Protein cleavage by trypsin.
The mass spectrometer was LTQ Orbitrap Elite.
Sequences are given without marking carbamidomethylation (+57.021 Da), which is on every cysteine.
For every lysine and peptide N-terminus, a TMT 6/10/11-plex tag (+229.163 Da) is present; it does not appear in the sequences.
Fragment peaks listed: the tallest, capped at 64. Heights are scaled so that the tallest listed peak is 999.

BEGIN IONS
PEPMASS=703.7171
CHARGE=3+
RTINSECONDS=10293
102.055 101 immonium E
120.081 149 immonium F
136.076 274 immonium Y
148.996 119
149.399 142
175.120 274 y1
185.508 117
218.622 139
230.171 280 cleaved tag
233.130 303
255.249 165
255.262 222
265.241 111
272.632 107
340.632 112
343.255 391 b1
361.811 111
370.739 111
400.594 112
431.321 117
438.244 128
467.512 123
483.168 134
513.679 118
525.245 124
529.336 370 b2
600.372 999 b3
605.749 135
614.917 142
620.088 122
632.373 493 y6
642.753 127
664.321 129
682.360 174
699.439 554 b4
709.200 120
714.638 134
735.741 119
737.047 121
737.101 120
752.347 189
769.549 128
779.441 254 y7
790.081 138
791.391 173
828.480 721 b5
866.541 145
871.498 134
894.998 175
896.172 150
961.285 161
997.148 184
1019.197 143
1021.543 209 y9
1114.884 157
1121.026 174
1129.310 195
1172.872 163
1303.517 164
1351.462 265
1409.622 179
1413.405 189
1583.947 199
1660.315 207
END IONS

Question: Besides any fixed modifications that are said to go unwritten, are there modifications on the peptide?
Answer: No, none to report.

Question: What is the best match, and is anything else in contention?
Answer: LWAVEPYNQFSGSLIR (confidence 99%)

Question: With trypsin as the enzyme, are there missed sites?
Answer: No site was missed.

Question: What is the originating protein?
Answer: Putative C1q domain containing protein MgC1q87 (MgC1q87, F0V4C4), residues 149 to 164.

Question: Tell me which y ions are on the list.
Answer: y1, y6, y7 and y9.

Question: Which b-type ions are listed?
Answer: b1, b2, b3, b4 and b5.